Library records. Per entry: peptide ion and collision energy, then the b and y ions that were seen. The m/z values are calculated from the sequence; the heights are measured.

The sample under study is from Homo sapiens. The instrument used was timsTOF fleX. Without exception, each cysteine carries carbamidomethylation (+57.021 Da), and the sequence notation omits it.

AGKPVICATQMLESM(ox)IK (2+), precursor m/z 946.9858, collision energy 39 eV
453.282,48.1 "b5"
494.264,100.0 "y4"
566.366,51.9 "b6"
623.307,71.6 "y5"
726.397,37.0 "b7"
736.391,13.6 "y6"
797.434,22.2 "b8"
898.482,32.1 "b9"
1167.575,44.4 "y10"
1270.665,37.0 "b12"
1327.605,74.1 "y11"

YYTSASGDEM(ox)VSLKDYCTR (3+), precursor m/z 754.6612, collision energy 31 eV
327.134,28.1 "b2"
428.182,80.2 "b3"
586.251,62.5 "b5"
599.261,70.8 "y4"
644.805,57.3 "y10^2+"
673.283,74.0 "b6"
714.288,16.7 "y5"
795.350,93.8 "y13^2+"
838.866,78.1 "y14^2+"
842.383,38.5 "y6"
874.385,77.1 "y15^2+"
917.901,68.8 "y16^2+"
968.425,100.0 "y17^2+"
1042.499,45.8 "y8"
1049.956,71.9 "y18^2+"

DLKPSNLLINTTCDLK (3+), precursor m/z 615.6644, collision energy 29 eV
260.197,61.6 "y2"
375.224,25.2 "y3"
384.716,51.0 "b7^2+"
535.254,27.8 "y4"
539.284,27.8 "y9^2+"
605.346,19.9 "b11^2+"
636.302,43.0 "y5"
655.341,100.0 "b6"
737.350,70.2 "y6"
768.425,94.0 "b7"
851.393,92.7 "y7"
881.509,39.1 "b8"
964.477,31.1 "y8"
994.593,17.9 "b9"
1077.561,17.9 "y9"

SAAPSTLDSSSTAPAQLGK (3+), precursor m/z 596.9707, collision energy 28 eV
613.367,61.3 "y6"
684.404,58.1 "y7"
780.399,100.0 "y16^2+"
815.918,90.3 "y17^2+"
872.484,19.4 "y9"
1105.501,37.1 "b12"
1375.706,67.7 "y14"

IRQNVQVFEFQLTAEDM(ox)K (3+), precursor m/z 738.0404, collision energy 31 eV
294.148,38.2 "y2"
370.214,38.9 "b6^2+"
409.175,14.6 "y3"
412.197,44.4 "y7^2+"
476.226,44.4 "y8^2+"
493.283,49.3 "b8^2+"
512.294,50.0 "b4"
538.218,46.5 "y4"
549.760,47.9 "y9^2+"
557.804,40.3 "b9^2+"
609.255,36.1 "y5"
611.362,50.0 "b5"
614.282,40.3 "y10^2+"
631.338,63.9 "b10^2+"
687.816,37.5 "y11^2+"
695.367,64.6 "b11^2+"
710.303,100.0 "y6"
739.421,77.1 "b6"
751.909,41.0 "b12^2+"
801.379,37.5 "y13^2+"
802.433,41.7 "b13^2+"
823.387,70.1 "y7"
837.952,31.9 "b14^2+"
838.489,94.4 "b7"
951.445,77.8 "y8"
985.558,25.7 "b8"
1098.514,6.9 "y9"
1114.600,66.0 "b9"
1227.556,37.5 "y10"
1261.669,7.6 "b10"
1601.752,35.4 "y13"

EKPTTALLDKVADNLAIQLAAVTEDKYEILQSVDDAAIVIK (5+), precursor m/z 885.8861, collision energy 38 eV
359.265,94.2 "y3"
472.349,62.1 "y4"
543.386,89.6 "y5"
614.424,40.2 "y6"
634.366,77.0 "b12^2+"
729.451,100.0 "y7"
840.962,75.9 "b16^2+"
844.477,72.4 "y8"
897.504,44.8 "b17^2+"
943.546,28.7 "y9"
961.533,65.5 "b18^2+"
969.525,68.9 "b9"
1025.041,63.2 "y18^2+"
1030.578,71.2 "y10"
1053.594,72.4 "b20^2+"
1075.565,21.8 "y19^2+"
1125.099,62.1 "y20^2+"
1158.636,24.1 "y11"
1160.618,79.3 "y21^2+"
1252.678,64.4 "y23^2+"
1521.306,23.0 "b28^2+"

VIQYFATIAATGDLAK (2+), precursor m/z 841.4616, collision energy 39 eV
341.218,88.8 "b3"
446.261,36.7 "y4"
503.282,49.0 "y5"
504.282,23.5 "b4"
604.330,61.2 "y6"
651.350,10.2 "b5"
675.367,52.1 "y7"
746.404,52.1 "y8"
823.435,65.3 "b7"
859.488,100.0 "y9"
936.519,41.8 "b8"
960.536,31.6 "y10"
1031.573,99.0 "y11"
1178.642,49.0 "y12"
1179.641,10.2 "b11"
1341.705,39.8 "y13"

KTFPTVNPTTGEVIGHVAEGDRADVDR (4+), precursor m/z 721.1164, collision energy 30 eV
377.218,10.4 "b3"
493.769,27.0 "b9^2+"
637.325,44.3 "b12^2+"
670.321,67.8 "y12^2+"
674.387,40.0 "b6"
698.832,62.6 "y13^2+"
743.401,46.1 "b14^2+"
755.374,67.8 "y14^2+"
771.912,76.5 "b15^2+"
788.430,56.5 "b7"
869.429,16.5 "y16^2+"
889.975,30.4 "b17^2+"
897.940,100.0 "y17^2+"
903.428,54.8 "y8"
948.464,62.6 "y18^2+"
986.531,7.8 "b9"
998.988,19.1 "y19^2+"
1047.514,46.9 "y20^2+"
1087.578,15.6 "b10"
1104.536,46.1 "y21^2+"
1273.642,40.9 "b12"
1485.795,28.7 "b14"

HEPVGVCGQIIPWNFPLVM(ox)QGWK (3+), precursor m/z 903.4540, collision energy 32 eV
364.162,46.5 "b3"
518.272,37.7 "y4"
539.261,72.8 "b10^2+"
561.294,71.0 "y9^2+"
595.803,100.0 "b11^2+"
618.316,22.8 "y10^2+"
619.320,62.3 "b6"
665.308,41.2 "y5"
759.882,85.1 "y12^2+"
779.350,48.2 "b7"
794.390,58.8 "b14^2+"
867.925,50.9 "b15^2+"
872.966,44.7 "y14^2+"
964.431,19.3 "b9"
974.513,15.8 "y8"
1045.521,29.8 "y17^2+"
1077.515,7.9 "b10"
1121.581,38.6 "y9"
1123.566,22.8 "y19^2+"
1160.074,7.9 "b20^2+"
1188.585,39.5 "b21^2+"
1190.599,50.0 "b11"
1235.624,42.1 "y10"
1518.756,19.3 "y12"

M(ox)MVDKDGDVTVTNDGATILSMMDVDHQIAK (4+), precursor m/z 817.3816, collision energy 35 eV
378.152,51.7 "b3"
463.241,83.9 "y8^2+"
554.736,56.3 "b10^2+"
604.270,39.1 "b11^2+"
654.794,100.0 "b12^2+"
801.405,20.7 "y14^2+"
908.349,26.4 "b8"
922.948,60.9 "y17^2+"
979.969,83.9 "y18^2+"
1030.493,86.2 "y19^2+"
1056.514,51.7 "y9"
1108.465,10.3 "b10"
1187.555,42.5 "y10"
1274.587,27.6 "y11"
1387.670,59.8 "y12"

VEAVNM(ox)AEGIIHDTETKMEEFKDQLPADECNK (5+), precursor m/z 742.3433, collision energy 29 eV
300.155,75.0 "b3"
333.132,66.7 "y5^2+"
399.224,100.0 "b4"
417.177,91.7 "y7^2+"
513.267,61.1 "b5"
550.229,27.8 "y4"
665.256,54.2 "y5"
731.339,37.5 "b7"
736.293,65.3 "y6"
813.377,90.3 "b15^2+"
833.346,65.3 "y7"
860.382,13.9 "b8"
861.886,62.5 "y14^2+"
927.949,70.8 "b17^2+"
946.430,29.2 "y8"
991.453,76.4 "y16^2+"
1074.488,70.8 "y9"

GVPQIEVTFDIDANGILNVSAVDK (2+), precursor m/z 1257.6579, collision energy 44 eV
432.245,57.0 "y4"
495.293,65.8 "b5"
519.277,100.0 "y5"
618.346,74.7 "y6"
723.404,31.6 "b7"
732.389,35.4 "y7"
824.451,13.9 "b8"
845.473,87.4 "y8"
971.520,24.0 "b9"
1015.578,53.2 "y10"
1086.547,11.4 "b10"
1129.621,29.1 "y11"
1199.631,41.8 "b11"

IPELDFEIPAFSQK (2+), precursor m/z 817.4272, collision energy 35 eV
340.187,84.1 "b3"
362.203,46.4 "y3"
453.271,44.9 "b4"
509.272,52.2 "y4"
568.298,62.3 "b5"
580.309,95.7 "y5"
677.362,75.3 "y6"
790.446,58.0 "y7"
844.409,69.6 "b7"
919.488,46.4 "y8"
957.493,73.9 "b8"
1066.557,100.0 "y9"
1181.584,55.1 "y10"
1294.668,29.0 "y11"
1423.710,14.5 "y12"